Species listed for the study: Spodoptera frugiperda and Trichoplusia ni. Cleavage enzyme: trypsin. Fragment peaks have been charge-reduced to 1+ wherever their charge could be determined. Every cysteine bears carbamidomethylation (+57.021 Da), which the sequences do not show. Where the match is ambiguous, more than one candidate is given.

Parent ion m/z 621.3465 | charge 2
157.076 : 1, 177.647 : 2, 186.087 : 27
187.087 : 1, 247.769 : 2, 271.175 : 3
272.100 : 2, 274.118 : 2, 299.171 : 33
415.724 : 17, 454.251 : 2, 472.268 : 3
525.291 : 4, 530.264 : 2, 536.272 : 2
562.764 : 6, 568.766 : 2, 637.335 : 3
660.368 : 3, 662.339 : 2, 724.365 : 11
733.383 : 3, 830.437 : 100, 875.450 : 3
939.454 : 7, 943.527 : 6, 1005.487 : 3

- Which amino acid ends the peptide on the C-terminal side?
  Arginine, symbol R.

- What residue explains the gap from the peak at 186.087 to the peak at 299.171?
  The residue mass of leucine or isoleucine (L/I) is 113.084, which matches the gap of 113.084.

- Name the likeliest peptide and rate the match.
  ANLLPAHAAHAR
How sure: 0.99

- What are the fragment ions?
  186.087 b(2) | 271.175 a(3) | 299.171 b(3) | 415.724 y(8)++ | 454.251 y(4) | 472.268 y(9)++ | 525.291 y(5) | 662.339 y(6) | 733.383 y(7) | 830.437 y(8) | 943.527 y(9)

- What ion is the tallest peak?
  The signal at m/z 830.437 corresponds to y(8), namely the last 8 residues (PAHAAHAR), charge 1+.

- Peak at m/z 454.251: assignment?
  Identity of m/z 454.251: y(4) - the last 4 residues (AHAR), charge 1+.

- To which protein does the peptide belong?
  U2 snRNP-associated SURP motif-containing protein isoform X1 (LOC113501834, A0A7E5WES7, Trichoplusia ni), residues 633 to 644.